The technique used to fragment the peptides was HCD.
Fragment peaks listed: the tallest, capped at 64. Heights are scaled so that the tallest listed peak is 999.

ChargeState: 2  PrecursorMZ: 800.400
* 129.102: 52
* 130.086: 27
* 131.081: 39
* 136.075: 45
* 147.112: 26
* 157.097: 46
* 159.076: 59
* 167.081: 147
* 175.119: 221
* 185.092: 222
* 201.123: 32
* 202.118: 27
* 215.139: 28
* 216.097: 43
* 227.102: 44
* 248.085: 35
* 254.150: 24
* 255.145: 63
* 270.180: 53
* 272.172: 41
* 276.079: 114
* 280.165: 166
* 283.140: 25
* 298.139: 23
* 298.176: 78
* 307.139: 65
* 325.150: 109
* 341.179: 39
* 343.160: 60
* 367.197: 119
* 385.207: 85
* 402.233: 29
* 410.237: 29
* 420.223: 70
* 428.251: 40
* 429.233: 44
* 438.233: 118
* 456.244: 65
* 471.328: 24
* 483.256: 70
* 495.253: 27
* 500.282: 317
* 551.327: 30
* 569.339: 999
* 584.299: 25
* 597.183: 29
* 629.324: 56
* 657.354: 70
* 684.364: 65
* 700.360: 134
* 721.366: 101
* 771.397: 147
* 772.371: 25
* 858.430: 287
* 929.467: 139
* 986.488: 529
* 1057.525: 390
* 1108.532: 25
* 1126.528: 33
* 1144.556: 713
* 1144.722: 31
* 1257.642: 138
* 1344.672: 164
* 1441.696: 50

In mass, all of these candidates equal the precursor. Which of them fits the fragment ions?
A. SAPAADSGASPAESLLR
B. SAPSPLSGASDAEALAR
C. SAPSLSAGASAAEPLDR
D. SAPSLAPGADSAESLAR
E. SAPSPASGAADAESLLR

Option: C; peptide: SAPSLSAGASAAEPLDR.

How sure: 0.99
Assignments: 175.119 is y1, 500.282 is y4, 629.324 is y5, 700.360 is y6, 771.397 is y7, 858.430 is y8, 929.467 is y9, 986.488 is y10, 1057.525 is y11, 1144.556 is y12, 1257.642 is y13, 1344.672 is y14, 721.366 is y15^2+, 159.076 is b2, 343.160 is b4, 456.244 is b5, 483.256 is y4-17, 325.150 is b4-18, 438.233 is b5-18, 131.081 is a2, 428.251 is a5, 157.097 is internal-PS-28, 167.081 is internal-PS-18, 185.092 is internal-PS, 201.123 is internal-SL, 216.097 is internal-SAG, 227.102 is internal-EP, 280.165 is internal-PSL-18, 298.139 is internal-AEP, 298.176 is internal-PSL, 385.207 is internal-PSLS